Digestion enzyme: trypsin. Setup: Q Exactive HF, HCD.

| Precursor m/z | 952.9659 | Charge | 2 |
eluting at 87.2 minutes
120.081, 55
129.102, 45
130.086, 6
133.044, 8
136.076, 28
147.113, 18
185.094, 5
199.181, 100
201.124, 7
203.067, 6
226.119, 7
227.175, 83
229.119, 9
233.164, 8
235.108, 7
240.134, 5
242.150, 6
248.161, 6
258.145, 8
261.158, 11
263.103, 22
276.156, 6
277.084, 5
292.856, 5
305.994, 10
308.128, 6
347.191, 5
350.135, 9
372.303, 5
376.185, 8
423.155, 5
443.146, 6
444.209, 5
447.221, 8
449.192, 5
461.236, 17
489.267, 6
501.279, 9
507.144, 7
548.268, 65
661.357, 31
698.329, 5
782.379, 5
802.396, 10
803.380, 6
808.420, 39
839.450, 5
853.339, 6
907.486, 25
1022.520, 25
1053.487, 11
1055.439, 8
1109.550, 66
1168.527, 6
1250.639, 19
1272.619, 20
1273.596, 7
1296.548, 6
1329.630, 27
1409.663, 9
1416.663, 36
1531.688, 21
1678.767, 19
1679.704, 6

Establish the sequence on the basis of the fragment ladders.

The precursor has m/z 952.9659 and charge 2+, which gives a neutral mass of 1903.917 Da.

Starting from water plus a proton (19.018), the y series reads from the C-terminus:
y1 147.113: +128.095 = K
y2 276.156: +129.043 = E
y3 347.191: +71.035 = A
y4 461.236: +114.045 = N
y5 548.268: +87.032 = S
y6 661.357: +113.089 = L/I
y7 808.420: +147.063 = F
y8 907.486: +99.066 = V
y9 1022.520: +115.034 = D
y10 1109.550: +87.030 = S
y11 1272.619: +163.069 = Y
y12 1329.630: +57.011 = G
y13 1416.663: +87.033 = S
y14 1531.688: +115.025 = D
y15 1678.767: +147.079 = F
Remainder from the last y ion to MH+: 226.16 = maybe L/I + L/I

Series: b; read from: N-terminus; start: a proton (1.007):
b2 227.175: +226.168 = maybe L/I + L/I
b4 489.267: +262.092 = a gap that fits D + F, or M + M (order open)

These singly charged ions give only part of the sequence: (226.168 Da)FDSGYSDVFLSNAEK. Mass does not tell L from I, so L stands for either.

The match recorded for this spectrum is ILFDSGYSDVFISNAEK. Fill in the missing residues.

- IL: calculated 226.168, observed 226.168
Its calculated mass is 1903.920 Da, and the precursor gives 1903.917.

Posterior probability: 0.99
What each peak is: immonium F 120.081, y1-H2O 129.102, y1-NH3 130.086, immonium Y 136.076, y1 147.113, a2 199.181, IS internal 201.124, DS internal 203.067, b2 227.175, LF-CO internal 233.164, FD-CO internal 235.108, y2-H2O 258.145, LF internal 261.158, FD internal 263.103, y2 276.156, y3 347.191, FDS internal 350.135, LFD internal 376.185, DSGY internal 423.155, y4-NH3 444.209, y4 461.236, b4 489.267, y5 548.268, y6 661.357, y7 808.420, y8 907.486, y9 1022.520, y10 1109.550, y11 1272.619, y12 1329.630, y13 1416.663, y14 1531.688, y15 1678.767